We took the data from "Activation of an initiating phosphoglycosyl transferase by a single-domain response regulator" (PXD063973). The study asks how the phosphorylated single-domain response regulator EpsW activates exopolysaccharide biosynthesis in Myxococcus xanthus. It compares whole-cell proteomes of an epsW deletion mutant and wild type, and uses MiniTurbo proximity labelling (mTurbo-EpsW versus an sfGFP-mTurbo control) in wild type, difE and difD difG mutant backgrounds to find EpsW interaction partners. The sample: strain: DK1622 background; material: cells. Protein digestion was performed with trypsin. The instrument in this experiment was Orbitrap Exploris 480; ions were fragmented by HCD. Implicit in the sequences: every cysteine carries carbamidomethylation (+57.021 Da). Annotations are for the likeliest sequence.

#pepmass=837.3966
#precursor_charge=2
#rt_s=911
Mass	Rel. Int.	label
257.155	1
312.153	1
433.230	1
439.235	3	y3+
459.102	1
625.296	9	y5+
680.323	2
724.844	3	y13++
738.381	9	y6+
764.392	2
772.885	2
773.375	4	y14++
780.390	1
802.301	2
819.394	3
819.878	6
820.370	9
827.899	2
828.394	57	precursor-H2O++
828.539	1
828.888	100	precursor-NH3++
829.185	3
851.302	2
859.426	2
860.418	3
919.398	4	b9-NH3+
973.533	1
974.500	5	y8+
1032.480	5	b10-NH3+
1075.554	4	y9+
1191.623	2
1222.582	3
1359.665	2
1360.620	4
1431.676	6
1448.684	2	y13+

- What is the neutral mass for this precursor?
  1672.779 Da, i.e. (m/z − 1.00728) × 2.

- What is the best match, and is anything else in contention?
  #1 QPGSNDTHVIGEYTR, probability 99%

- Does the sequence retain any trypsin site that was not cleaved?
  No.

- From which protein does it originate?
  Lipoprotein (MXAN_6367, Q1CYN2), residues 103 to 117.